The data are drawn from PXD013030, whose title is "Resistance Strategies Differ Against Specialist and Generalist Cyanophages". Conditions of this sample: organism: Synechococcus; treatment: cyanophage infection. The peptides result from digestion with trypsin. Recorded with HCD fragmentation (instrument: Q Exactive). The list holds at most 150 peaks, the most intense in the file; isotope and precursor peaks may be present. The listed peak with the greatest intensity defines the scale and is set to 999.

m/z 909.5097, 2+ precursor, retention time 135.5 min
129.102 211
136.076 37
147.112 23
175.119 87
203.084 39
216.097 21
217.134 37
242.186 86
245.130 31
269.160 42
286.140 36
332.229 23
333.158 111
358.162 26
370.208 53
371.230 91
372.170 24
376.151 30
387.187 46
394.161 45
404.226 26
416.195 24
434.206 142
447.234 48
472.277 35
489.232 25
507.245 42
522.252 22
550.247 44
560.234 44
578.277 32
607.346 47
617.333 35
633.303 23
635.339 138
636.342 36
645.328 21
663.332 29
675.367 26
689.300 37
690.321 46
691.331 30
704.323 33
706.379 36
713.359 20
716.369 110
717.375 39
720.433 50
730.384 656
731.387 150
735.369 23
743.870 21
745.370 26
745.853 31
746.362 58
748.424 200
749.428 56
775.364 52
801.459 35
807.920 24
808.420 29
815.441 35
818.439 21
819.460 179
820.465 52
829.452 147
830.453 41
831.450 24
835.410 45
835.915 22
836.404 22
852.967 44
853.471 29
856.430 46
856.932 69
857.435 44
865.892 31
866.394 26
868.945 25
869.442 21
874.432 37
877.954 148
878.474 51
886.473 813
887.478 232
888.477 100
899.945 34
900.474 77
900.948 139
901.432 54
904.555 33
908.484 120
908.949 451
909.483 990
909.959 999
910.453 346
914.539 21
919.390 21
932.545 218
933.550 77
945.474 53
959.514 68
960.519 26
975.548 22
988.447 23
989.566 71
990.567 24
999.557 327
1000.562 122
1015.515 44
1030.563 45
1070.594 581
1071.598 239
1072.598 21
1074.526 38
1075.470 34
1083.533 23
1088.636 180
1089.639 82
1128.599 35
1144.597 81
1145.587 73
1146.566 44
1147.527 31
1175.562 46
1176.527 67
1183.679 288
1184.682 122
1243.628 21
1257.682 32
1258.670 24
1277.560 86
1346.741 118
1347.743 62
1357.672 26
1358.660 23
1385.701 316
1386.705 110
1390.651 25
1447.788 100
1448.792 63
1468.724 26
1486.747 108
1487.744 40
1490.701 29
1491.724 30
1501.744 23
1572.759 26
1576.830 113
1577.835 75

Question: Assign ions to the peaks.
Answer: 175.119: y1 +R, 404.226: y4 +SAA, 730.384: y7 +PTQ, 829.452: y8 +V, 886.473: y9 +G, 999.557: y10 +L, 1070.594: y11 +A, 1183.679: y12 +I, 1346.741: y13 +Y, 1447.788: y14 +T, 1576.830: y15 +E, 852.967: y16²⁺ +K, 242.186: b2 +LK, 371.230: b3 +E, 472.277: b4 +T, 635.339: b5 +Y, 748.424: b6 +I, 819.460: b7 +A, 932.545: b8 +L, 989.566: b9 +G, 1088.636: b10 +V, 713.359: y7-NH3, 617.333: b5-H2O, 914.539: b8-H2O, 607.346: a5, 720.433: a6, 904.555: a8, 216.097: int QS, 376.151: int ETY-H2O, 394.161: int ETY, 507.245: int ETYI, 522.252: int KETY, 136.076: Imm-Y, 636.342: b5 iso1, 731.387: y7 iso1, 749.428: b6 iso1, 820.465: b7 iso1, 830.453: y8 iso1, 831.450: y8 iso2, 853.471: y16²⁺ iso1, 887.478: y9 iso1, 888.477: y9 iso2, 933.550: b8 iso1, 990.567: b9 iso1, 1000.562: y10 iso1, 1071.598: y11 iso1, 1072.598: y11 iso2, 1089.639: b10 iso1, 1184.682: y12 iso1, 1347.743: y13 iso1, 1448.792: y14 iso1, 1577.835: y15 iso1

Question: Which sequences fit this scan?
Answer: LKETYIALGVPTQSAAR
Reliability: 99%
Also possible: none close